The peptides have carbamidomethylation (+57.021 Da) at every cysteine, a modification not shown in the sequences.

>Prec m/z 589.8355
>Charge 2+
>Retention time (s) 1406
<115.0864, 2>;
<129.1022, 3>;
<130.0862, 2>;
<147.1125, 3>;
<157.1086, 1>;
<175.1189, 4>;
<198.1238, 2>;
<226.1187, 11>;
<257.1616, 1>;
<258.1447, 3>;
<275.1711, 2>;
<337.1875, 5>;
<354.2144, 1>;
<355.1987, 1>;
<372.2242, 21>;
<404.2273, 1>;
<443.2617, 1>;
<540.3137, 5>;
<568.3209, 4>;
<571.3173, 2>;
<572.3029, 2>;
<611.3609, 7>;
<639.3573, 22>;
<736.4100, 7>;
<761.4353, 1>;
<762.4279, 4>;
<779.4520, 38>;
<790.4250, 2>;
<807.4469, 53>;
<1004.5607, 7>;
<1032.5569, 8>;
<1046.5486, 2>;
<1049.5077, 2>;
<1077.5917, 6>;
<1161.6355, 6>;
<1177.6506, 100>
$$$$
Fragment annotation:
ion	m/z
y1-H2O	129.1022
y1-NH3	130.0862
y1	147.1125
internal-PQ-CO	198.1238
internal-PQ	226.1187
y2-H2O	257.1616
y2-NH3	258.1447
y2	275.1711
internal-APAP	337.1875
y3-H2O	354.2144
y3-NH3	355.1987
y3	372.2242
b9²⁺	404.2273
y4	443.2617
y5	540.3137
b6	568.3209
a7	611.3609
b7	639.3573
b8	736.4100
a9	779.4520
b9-NH3	790.4250
b9	807.4469
y11-H2O	1004.5607
b11	1032.5569
Proposed peptides:
- RPATAAAPAPQK - 99%
Chemical formula: C51H87N17O15
Monoisotopic mass: 1177.6568 Da
Error: -0.3 ppm
Share of listed intensity explained: 61%
Observed mass: 1177.656 Da
Stretches of unproven order: R1-A6

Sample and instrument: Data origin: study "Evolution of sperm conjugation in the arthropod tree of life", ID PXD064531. Enzymatic digestion was performed using trypsin. Data were collected on Orbitrap Fusion Lumos.